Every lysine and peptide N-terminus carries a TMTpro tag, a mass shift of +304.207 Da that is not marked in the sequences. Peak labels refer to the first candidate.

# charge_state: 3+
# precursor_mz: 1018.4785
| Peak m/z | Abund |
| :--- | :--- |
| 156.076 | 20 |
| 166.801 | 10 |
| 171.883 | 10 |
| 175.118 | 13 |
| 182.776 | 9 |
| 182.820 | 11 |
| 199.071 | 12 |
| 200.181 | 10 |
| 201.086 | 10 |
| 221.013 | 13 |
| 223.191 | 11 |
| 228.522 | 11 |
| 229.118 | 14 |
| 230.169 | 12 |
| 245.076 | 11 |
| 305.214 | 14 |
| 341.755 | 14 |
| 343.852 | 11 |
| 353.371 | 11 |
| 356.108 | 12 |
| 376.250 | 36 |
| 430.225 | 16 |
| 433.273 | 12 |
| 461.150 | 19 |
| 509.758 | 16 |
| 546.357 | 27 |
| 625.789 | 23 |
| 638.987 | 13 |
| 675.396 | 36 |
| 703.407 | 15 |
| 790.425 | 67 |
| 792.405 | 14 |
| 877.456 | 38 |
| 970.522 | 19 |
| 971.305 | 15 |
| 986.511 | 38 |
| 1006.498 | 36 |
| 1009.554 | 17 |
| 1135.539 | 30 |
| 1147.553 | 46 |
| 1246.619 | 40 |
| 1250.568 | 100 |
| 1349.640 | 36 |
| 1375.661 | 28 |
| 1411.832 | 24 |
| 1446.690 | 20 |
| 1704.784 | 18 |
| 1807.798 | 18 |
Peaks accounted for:
y1	156.076
y3	703.407
y6 2+	509.758
y7	1147.553
y8	1246.619
y9	1375.661
y10	1446.690
y12	1704.784
b1	376.250
b2	433.273
b3	546.357
b4	675.396
b5	790.425
b6	877.456
b7	1006.498
b8	1135.539
b9	1250.568
b10	1349.640
b14	1807.798
int. EA	201.086
int. VE	229.118
int. ED	245.076
int. EDSE	461.150
int. EDKD	792.405
intact tag	305.214
Peptide: AGLEDSEEDVEEAEVEAEDKDH 99%
PTMs: only the fixed ones; Molecular formula: C114[13C]14H199N27[15N]4O54; Calculated mass: 3052.4130 Da; Share of listed intensity explained: 68%; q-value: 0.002; From protein: Tubulin beta-1 chain (Tubb1, A2AQ07); Taxon: Mus musculus

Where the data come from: Sample: Mus musculus. Sample conditions: strain: C57BL/6J; genotype: wild type; mixed in run: ages 6, 15, 24 and 30 months. Digested with trypsin. Spectrometer: Orbitrap Fusion Lumos.